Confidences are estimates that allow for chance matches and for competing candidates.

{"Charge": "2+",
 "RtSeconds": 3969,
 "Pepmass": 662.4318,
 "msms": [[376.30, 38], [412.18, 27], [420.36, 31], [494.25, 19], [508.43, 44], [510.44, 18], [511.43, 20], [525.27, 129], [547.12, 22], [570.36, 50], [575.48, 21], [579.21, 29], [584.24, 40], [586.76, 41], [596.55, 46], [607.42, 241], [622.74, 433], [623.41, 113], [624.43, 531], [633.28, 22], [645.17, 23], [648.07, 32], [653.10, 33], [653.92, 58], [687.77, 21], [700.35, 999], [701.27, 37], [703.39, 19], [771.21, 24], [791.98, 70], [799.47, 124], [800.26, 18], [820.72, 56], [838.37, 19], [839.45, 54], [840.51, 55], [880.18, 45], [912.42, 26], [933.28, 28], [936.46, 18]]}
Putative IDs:
- ALLNLVPVQK[TMT6plex]: firm
Modifications: a TMT 6/10/11-plex tag on K10
Molecular formula: C59[13C]4H111N14[15N]O15
Mass error: +0.1 ppm
Share of listed intensity explained: 60%
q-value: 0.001
Protein's organism: Mus musculus
Neutral mass: 1322.849 Da
What each peak is:
mz,ion
700.35,y4
624.43,b6
607.42,b6-NH3
525.27,b5
799.47,y5
570.36,y8^2
376.30,y1
701.27,y4 isotope
412.18,b4
703.39,b7-H2O

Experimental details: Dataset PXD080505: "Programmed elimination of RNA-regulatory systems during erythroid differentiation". Organisms in this study: Homo sapiens and Mus musculus. Experimental condition: material: sorted blood reticulocytes; method: TMT multiplexed, SPS-MS3 with FAIMS; fraction: BPRP fraction 02. The protease here was trypsin. Note that fragmentation was by CID. Expect fragment mass errors of up to 0.5 m/z.